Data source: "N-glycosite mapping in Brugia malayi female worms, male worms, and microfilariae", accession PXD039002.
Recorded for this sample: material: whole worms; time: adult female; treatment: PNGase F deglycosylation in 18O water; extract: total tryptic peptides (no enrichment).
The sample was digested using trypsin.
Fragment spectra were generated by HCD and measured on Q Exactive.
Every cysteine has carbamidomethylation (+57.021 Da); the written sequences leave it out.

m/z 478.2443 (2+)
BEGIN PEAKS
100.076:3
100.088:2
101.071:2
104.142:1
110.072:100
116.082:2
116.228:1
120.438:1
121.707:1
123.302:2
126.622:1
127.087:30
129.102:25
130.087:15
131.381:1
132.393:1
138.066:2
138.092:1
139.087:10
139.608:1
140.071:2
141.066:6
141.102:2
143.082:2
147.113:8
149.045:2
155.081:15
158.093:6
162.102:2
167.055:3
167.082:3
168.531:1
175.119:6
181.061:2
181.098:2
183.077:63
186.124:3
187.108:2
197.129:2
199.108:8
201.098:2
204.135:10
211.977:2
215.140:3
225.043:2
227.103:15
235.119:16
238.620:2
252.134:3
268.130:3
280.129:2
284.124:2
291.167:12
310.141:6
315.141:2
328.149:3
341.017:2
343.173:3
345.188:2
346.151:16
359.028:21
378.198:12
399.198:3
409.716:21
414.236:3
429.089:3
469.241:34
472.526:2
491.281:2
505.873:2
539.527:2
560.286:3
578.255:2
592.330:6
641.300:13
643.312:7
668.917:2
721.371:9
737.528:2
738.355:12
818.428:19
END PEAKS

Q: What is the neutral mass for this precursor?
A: Result 954.474 Da; calc: (m/z − 1.00728) × 2.

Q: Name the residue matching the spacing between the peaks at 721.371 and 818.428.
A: The spacing of 97.057 matches proline (P), whose residue mass is 97.053.

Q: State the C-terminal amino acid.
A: K, that is, lysine.

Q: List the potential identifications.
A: HPETISSGK - 99%

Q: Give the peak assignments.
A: 147.113: y1 | 204.135: y2 | 291.167: y3 | 378.198: y4 | 491.281: y5 | 592.330: y6 | 721.371: y7 | 818.428: y8 | 409.716: y8 2+ | 235.119: b2 | 129.102: y1-H2O | 130.087: y1-NH3 | 186.124: y2-H2O | 187.108: y2-NH3 | 346.151: b3-H2O | 560.286: b5-H2O | 469.241: p-H2O 2+ | 197.129: internal TI-H2O | 199.108: internal PE-CO | 215.140: internal TI | 227.103: internal PE | 310.141: internal PET-H2O | 328.149: internal PET | 110.072: Imm-H

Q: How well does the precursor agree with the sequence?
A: That is an error of -3.1 ppm, since the calculated m/z is 478.2458.